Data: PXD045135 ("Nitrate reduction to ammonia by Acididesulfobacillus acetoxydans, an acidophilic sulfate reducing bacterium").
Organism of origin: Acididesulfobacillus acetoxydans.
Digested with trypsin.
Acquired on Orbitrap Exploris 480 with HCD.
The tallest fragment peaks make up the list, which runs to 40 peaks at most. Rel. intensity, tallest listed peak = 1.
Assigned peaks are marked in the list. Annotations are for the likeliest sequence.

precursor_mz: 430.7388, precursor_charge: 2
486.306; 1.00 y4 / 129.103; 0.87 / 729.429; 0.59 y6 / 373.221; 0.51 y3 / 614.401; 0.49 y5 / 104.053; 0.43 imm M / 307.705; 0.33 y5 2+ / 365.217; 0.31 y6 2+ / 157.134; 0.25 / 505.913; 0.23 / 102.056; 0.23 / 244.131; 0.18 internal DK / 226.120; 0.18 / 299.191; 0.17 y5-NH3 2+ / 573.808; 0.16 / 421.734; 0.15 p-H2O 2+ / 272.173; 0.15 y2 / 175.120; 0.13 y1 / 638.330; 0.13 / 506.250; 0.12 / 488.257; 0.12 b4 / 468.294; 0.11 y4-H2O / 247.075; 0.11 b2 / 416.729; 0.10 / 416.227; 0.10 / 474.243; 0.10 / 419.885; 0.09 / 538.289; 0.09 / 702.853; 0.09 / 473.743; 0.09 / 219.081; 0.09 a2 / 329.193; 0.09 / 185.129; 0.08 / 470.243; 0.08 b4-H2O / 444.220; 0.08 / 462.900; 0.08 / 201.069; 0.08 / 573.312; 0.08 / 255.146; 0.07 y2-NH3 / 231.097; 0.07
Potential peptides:
  MDKLTPR | high
PTMs: none | Chemical formula: C36H65N11O11S | Calculated monoisotopic mass: 859.4586 Da | Precursor mass error: +5.2 ppm | Matched intensity: 60% | Backbone bonds with an ion: 6 of 6 | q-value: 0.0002 | Protein: Uroporphyrinogen decarboxylase (DEACI_1566, A0A8S0VWI6) | Protein positions: 1-7 | Protein's organism: Acididesulfobacillus acetoxydans